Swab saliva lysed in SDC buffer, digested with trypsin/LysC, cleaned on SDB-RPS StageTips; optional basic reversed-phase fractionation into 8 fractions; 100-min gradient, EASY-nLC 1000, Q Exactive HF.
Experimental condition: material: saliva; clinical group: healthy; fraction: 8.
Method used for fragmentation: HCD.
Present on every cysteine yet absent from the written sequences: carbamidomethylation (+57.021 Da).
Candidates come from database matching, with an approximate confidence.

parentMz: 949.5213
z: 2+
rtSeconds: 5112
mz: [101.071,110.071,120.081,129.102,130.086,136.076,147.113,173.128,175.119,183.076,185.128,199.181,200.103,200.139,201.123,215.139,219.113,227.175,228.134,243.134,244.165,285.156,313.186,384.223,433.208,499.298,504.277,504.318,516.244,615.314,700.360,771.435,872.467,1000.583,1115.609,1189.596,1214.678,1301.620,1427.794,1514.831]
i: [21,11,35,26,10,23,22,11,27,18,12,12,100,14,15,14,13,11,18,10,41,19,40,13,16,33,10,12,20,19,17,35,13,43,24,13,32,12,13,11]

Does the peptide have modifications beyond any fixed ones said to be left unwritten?
Nope.

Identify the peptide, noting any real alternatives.
AQIASGGVVDPVNSVFLPK
Probability: 99%

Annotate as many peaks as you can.
147.11 y1 | 244.17 y2 | 504.32 y4 | 1000.58 y9 | 1115.61 y10 | 1214.68 y11 | 1427.79 y14 | 1514.83 y15 | 200.10 b2 | 313.19 b3 | 384.22 b4 | 129.10 y1-H2O | 130.09 y1-NH3 | 183.08 b2-NH3 | 185.13 int(IA) | 101.07 imm. Q | 120.08 imm. F

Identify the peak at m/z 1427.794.
The peak at m/z 1427.794 is assigned to y14, which represents the last 14 residues (GGVVDPVNSVFLPK), charge 1+.

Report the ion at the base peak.
Ion b2 is the peak at m/z 200.103: the first 2 residues (AQ), charge 1+.

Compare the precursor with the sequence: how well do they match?
The error is -1.5 ppm relative to the theoretical m/z of 949.5227.